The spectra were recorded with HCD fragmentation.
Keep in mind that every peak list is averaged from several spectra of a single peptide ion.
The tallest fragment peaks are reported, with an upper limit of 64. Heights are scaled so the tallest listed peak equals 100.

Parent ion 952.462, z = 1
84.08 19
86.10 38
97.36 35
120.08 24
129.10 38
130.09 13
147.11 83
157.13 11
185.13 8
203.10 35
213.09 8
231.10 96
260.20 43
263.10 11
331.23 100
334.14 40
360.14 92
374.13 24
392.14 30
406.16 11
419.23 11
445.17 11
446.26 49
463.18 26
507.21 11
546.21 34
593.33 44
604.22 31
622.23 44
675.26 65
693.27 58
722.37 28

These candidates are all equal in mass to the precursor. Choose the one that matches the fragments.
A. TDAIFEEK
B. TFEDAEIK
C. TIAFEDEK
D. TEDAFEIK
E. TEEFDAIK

The answer is TEEFDAIK, option E. Count the b and y ions that match: 1 for A, 3 for B, 1 for C, 5 for D and 11 for E.

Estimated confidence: 0.99
Fragment annotation:
84.08	imm. K-NH3
86.10	imm. L/I
120.08	imm. F
129.10	y1-H2O
147.11	y1
157.13	internal AI-CO
185.13	internal AI
203.10	a2
231.10	b2
260.20	y2
263.10	internal FD
331.23	y3
334.14	internal FDA
360.14	b3
374.13	internal EFD-H2O
392.14	internal EFD
406.16	internal EEF
446.26	y4
463.18	internal EFDA
507.21	b4
593.33	y5
604.22	b5-H2O
622.23	b5
675.26	b6-H2O
693.27	b6
722.37	y6